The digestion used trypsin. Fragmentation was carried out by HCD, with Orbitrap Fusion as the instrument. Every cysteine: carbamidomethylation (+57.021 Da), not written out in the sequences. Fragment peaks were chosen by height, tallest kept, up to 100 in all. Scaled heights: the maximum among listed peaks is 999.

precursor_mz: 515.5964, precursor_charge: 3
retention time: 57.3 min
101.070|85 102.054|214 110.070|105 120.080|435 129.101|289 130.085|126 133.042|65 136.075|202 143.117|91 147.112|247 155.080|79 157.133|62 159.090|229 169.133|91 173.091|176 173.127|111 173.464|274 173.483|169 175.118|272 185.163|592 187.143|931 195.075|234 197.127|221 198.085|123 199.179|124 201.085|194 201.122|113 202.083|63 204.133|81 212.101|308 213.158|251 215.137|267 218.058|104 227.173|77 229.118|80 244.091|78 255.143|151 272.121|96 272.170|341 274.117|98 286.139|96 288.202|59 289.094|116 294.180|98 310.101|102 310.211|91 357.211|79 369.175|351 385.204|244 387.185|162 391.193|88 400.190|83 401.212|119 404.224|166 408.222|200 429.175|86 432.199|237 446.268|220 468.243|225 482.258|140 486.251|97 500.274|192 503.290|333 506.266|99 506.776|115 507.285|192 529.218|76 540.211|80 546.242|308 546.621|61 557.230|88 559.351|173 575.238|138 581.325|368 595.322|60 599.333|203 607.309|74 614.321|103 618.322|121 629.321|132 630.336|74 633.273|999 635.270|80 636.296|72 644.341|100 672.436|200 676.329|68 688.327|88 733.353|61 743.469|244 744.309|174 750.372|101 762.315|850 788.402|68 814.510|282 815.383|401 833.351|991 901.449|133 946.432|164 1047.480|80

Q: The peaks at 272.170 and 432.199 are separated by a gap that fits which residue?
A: Observed 160.029, residue mass 160.031, matched to cysteine (C) with carbamidomethylation.

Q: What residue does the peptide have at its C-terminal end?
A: R (arginine).

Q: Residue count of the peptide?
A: Peptide length = 14 residues.

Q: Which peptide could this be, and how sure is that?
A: LVGDITIAESNCPR, very high, 99%

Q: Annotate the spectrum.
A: 102.054 [imm E], 133.042 [imm C(cam)], 175.118 [y1+], 185.163 [a2+], 213.158 [b2+], 255.143 [y2-NH3+], 272.121 [internal VGD], 272.170 [y2+], 286.139 [internal GDI], 357.211 [a4+], 385.204 [b4+], 387.185 [internal GDIT], 432.199 [y3+], 529.218 [y4-NH3+], 546.242 [y4+], 581.325 [b6-H2O+], 599.333 [b6+], 633.273 [y5+], 744.309 [y6-H2O+], 762.315 [y6+], 833.351 [y7+], 946.432 [y8+], 1047.480 [y9+]

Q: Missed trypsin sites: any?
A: None were missed.

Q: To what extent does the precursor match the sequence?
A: Compared with the calculated m/z (515.5961), the error amounts to +0.6 ppm.